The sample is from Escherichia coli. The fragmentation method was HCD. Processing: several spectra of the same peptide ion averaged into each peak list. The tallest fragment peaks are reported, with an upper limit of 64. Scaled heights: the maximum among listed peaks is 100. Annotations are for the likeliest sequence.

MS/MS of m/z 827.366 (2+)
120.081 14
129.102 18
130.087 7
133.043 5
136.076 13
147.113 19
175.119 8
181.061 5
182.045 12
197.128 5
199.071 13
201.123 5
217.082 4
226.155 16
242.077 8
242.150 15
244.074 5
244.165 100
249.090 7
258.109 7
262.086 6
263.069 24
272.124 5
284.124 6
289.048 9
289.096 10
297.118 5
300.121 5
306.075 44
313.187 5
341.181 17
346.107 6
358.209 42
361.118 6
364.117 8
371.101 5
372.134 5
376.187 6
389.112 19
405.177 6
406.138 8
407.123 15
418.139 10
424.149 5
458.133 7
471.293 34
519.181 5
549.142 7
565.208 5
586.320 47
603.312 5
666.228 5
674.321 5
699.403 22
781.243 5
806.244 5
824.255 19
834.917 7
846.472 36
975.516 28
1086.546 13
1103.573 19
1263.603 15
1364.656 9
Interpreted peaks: 244.165 y2; 586.320 y5; 358.209 y3; 846.472 y7; 471.293 y4; 975.516 y8; 699.403 y6; 147.113 y1; 1103.573 y9; 129.102 y1-H2O; 341.181 y3-NH3; 226.155 y2-H2O; 1263.603 y10; 120.081 imm. F; 1086.546 y9-NH3; 418.139 internal-C(cam)QE; 289.096 internal-C(cam)Q; 1364.656 y11; 130.087 y1-NH3; 258.109 internal-QE; 262.086 a2; 376.187 internal-FID; 405.177 internal-QEF; 519.181 internal-TC(cam)QE; 133.043 imm. C(cam); 565.208 internal-C(cam)QEF; 674.321 y11-NH3^2+
Plausible peptides: {"DM(carb)TC(cam)QEFIDLNPK": "99%"}
Elemental formula: C69H108N18O25S2
Calculated monoisotopic mass: 1652.7174 Da
Protein: Acid stress chaperone HdeB (hdeB, P0AET2)
Location: 36-48
Order taken from the database: D1-M2